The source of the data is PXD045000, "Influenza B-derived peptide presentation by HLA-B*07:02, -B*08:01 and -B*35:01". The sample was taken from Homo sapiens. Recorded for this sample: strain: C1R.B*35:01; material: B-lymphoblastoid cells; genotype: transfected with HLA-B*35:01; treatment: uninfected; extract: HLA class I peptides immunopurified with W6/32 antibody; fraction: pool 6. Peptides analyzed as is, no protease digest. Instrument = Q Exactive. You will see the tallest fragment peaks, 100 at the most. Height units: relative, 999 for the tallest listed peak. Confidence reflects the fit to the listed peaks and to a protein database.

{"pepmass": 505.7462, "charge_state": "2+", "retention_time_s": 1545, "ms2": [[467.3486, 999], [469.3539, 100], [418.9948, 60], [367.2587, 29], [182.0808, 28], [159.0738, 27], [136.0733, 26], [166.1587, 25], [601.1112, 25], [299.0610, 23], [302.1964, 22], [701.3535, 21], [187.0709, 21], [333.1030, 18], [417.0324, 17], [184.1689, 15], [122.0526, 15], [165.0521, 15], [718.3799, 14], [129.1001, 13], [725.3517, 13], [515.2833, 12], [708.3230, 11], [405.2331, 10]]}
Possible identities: {"DAVKATDQY": 0.90}
Modifications: none
Molecular formula: C43H67N11O17
Monoisotopic mass: 1009.4716 Da
Mass error: +6.1 ppm
Matched intensity: 9%
Bond coverage: 4 of 8
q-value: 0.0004
From protein: Conserved oligomeric Golgi complex subunit 1 (COG1, Q8WTW3)
Residues: 78-86
Organism: Homo sapiens
Neutral mass: 1009.478 Da
Residues the ladder does not order: D1-A2, K4-D7
Fragment annotation:
* 136.0733 = imm. Y
* 159.0738 = a2
* 182.0808 = y1
* 187.0709 = b2
* 701.3535 = b7
* 708.3230 = y6-NH3
* 725.3517 = y6